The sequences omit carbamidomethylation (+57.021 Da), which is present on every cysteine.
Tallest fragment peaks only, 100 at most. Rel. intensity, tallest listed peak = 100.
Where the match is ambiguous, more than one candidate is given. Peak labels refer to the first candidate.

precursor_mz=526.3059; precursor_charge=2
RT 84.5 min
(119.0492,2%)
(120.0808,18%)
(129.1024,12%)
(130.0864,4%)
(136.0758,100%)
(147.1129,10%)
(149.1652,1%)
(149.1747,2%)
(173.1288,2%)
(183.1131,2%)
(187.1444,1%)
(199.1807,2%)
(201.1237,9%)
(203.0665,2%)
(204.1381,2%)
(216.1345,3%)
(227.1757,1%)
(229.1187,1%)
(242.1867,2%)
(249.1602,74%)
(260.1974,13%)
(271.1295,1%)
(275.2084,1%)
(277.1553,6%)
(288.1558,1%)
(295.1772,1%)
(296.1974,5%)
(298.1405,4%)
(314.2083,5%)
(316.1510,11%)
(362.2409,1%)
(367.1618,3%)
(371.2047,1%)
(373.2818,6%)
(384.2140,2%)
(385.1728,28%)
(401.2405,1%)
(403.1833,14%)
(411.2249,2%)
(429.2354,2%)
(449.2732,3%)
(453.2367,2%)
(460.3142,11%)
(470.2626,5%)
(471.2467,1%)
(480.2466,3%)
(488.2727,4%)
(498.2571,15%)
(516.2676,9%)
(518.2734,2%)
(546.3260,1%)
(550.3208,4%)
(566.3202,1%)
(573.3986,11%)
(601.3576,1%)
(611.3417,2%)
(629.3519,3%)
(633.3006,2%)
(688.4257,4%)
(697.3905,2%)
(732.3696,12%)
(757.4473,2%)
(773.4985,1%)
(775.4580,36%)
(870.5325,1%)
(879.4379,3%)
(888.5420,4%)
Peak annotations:
147.1129	y1 +K
260.1974	y2 +L
373.2818	y3 +L
460.3142	y4 +S
573.3986	y5 +I
688.4257	y6 +D
775.4580	y7 +S
888.5420	y8 +I
277.1553	b2 +YI
129.1024	y1-H2O
130.0864	y1-NH3
242.1867	y2-H2O
757.4473	y7-H2O
870.5325	y8-H2O
249.1602	a2
173.1288	int(IS-CO)
183.1131	int(IS-H2O)
199.1807	int(LL-CO)
201.1237	int(IS)
203.0665	int(SD)
227.1757	int(LL)
229.1187	int(DI)
296.1974	int(ISL-H2O)
298.1405	int(ISD-H2O)
314.2083	int(ISL)
316.1510	int(ISD)
403.1833	int(SDIS)
429.2354	int(ISDI)
136.0758	Y immonium
Top candidate: YISDISLLK, 0.99
Modifications: none
Formula: C49H82N10O15
Error: +1.1 ppm
Bonds covered: 8 of 8
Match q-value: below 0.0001
From protein: Glutamine--fructose-6-phosphate aminotransferase [isomerizing] (glmS, Q8RG65)
Species: Fusobacterium nucleatum
Observed mass: 1050.597 Da
Order not shown by the fragments: none

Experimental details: Sample from Fusobacterium nucleatum subsp. nucleatum ATCC 23726. Sample details: strain: ATCC 23726; material: cells; genome: NZ_CP028109.1. Enzymatic digestion was performed using trypsin. For these measurements the instrument was Orbitrap Fusion and fragmentation was done by HCD.